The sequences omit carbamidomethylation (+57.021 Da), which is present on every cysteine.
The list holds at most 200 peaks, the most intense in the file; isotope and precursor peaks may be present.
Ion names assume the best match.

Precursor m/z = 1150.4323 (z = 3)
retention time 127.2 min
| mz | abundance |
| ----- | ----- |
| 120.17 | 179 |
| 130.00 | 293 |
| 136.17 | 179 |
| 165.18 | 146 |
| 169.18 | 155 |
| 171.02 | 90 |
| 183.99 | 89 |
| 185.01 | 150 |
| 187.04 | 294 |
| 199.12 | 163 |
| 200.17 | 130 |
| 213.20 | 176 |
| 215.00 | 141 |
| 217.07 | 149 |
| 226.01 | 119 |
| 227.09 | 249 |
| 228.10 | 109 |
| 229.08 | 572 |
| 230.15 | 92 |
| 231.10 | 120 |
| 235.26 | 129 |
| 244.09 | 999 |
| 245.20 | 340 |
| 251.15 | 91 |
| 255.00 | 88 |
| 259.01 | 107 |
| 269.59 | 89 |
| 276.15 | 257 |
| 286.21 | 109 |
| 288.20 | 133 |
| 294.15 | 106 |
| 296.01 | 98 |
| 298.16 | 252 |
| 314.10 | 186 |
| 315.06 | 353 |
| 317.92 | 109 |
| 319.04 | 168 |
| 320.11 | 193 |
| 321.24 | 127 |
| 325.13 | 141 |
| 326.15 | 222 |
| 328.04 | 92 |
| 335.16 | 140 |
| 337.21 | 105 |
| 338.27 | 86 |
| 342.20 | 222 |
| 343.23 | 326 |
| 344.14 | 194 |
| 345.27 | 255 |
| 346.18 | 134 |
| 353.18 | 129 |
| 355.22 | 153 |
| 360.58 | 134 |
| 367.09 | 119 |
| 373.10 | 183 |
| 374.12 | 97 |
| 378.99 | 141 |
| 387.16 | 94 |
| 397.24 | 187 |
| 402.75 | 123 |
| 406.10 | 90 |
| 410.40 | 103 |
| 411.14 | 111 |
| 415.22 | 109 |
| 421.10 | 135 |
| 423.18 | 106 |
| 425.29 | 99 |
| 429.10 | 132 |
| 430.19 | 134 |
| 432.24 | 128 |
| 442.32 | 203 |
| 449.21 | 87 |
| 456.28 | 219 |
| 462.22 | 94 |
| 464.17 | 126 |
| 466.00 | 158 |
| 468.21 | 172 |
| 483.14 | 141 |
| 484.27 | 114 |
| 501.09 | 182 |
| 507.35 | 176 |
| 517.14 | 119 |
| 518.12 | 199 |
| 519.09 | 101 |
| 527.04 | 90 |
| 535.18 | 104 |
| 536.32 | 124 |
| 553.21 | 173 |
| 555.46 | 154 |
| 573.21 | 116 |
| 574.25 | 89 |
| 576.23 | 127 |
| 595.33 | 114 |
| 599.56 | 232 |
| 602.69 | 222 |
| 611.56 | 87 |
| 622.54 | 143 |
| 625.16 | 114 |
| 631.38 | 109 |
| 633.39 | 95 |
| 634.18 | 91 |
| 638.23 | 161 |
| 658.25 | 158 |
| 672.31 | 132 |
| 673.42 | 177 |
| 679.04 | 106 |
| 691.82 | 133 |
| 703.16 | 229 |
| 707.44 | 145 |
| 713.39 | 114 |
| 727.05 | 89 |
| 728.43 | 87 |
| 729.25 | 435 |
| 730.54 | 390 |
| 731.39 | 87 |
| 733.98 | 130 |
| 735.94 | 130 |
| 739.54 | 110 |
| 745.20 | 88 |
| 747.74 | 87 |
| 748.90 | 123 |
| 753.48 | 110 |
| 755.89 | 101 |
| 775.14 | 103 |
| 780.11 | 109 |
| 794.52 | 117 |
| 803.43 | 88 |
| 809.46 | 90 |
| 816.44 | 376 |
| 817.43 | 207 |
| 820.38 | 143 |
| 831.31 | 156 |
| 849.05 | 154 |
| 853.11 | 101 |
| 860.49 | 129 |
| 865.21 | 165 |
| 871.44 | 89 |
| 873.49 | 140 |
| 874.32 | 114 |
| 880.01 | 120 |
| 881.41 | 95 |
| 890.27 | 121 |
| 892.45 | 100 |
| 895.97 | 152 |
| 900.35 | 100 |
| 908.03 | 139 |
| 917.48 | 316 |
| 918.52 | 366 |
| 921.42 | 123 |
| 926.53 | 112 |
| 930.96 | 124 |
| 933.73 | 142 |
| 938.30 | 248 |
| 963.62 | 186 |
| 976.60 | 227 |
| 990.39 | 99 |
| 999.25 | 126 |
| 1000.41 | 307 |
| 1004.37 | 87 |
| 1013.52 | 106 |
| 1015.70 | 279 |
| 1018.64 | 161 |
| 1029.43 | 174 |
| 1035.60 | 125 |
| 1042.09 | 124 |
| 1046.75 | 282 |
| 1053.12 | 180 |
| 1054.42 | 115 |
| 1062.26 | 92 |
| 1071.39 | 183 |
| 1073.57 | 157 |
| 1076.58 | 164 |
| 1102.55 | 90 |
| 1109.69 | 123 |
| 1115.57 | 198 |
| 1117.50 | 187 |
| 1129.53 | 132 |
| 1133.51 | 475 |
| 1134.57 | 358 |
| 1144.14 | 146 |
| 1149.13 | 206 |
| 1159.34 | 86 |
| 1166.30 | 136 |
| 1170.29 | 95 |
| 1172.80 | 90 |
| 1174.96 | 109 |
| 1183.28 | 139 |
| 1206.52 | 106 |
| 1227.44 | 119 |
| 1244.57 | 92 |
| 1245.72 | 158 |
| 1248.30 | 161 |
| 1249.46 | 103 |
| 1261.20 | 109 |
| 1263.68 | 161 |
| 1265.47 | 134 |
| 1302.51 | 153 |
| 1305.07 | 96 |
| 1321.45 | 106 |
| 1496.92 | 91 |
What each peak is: 244.09 -> y2 +PK, 729.25 -> y7, 816.44 -> y8 +S, 917.48 -> y9 +T, 1133.51 -> y11 +SE, 229.08 -> b2 +NN, 343.23 -> b3 +N, 456.28 -> b4 +I, 1248.30 -> b10, 1000.41 -> b8-H2O, 315.06 -> y3 or a3, 120.17 -> immonium F, 817.43 -> y8 isotope, 1134.57 -> y11 isotope, 1249.46 -> b10 isotope
Potential peptides:
1. NNNINS[Phospho]NS[Phospho]DDDDDEFGDFQSETSPDTTAPK: 0.75
2. NNNINS[Phospho]NSDDDDDEFGDFQS[Phospho]ETSPDTTAPK: 0.10
The site of the modification is ambiguous.
Protein: Epsin-5 (ENT5, Q03769)
Location: 317-346
Taxon: Saccharomyces cerevisiae

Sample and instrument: In terms of species, the sample is from Saccharomyces cerevisiae. Enzyme: trypsin. Instrument used: Orbitrap Fusion Lumos. Fragment tolerance: 0.5 m/z.